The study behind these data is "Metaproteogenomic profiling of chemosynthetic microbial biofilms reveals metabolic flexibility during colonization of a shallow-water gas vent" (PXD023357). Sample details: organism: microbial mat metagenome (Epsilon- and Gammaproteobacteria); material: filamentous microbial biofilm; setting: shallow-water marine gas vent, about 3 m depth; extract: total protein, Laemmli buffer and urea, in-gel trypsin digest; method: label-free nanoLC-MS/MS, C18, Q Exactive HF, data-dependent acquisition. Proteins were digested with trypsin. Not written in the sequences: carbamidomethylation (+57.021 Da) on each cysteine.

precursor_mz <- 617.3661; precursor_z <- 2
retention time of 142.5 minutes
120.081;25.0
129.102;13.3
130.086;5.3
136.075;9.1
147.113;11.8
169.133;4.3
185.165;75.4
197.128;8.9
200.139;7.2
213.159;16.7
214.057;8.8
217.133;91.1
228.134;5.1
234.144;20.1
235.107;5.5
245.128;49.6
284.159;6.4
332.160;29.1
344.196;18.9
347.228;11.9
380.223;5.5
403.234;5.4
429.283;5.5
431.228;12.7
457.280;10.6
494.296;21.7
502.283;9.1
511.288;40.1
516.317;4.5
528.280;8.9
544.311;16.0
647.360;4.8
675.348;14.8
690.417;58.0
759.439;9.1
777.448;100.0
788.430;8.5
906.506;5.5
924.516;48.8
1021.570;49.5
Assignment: VIPFSPVFLSK - secure
Molecular formula: C62H96N12O14; Theoretical neutral mass: 1232.7169 Da; Precursor error: +0.6 ppm; Intensity explained: 94%; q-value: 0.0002
Peak identities:
- imm. F, 120.081
- y1-H2O, 129.102
- y1-NH3, 130.086
- y1, 147.113
- internal PV-CO, 169.133
- a2, 185.165
- internal PV, 197.128
- b2, 213.159
- internal PF-CO, 217.133
- y2, 234.144
- internal FS, 235.107
- internal PF, 245.128
- internal SPV, 284.159
- internal PFS, 332.160
- internal PVF, 344.196
- y3, 347.228
- y7-H2O²⁺, 380.223
- a4, 429.283
- internal FSPV, 431.228
- b4, 457.280
- y4, 494.296
- y9-H2O²⁺, 502.283
- y9²⁺, 511.288
- a5, 516.317
- internal PFSPV, 528.280
- b5, 544.311
- internal PFSPVF, 675.348
- y6, 690.417
- y7-H2O, 759.439
- y7, 777.448
- y8-H2O, 906.506
- y8, 924.516
- y9, 1021.570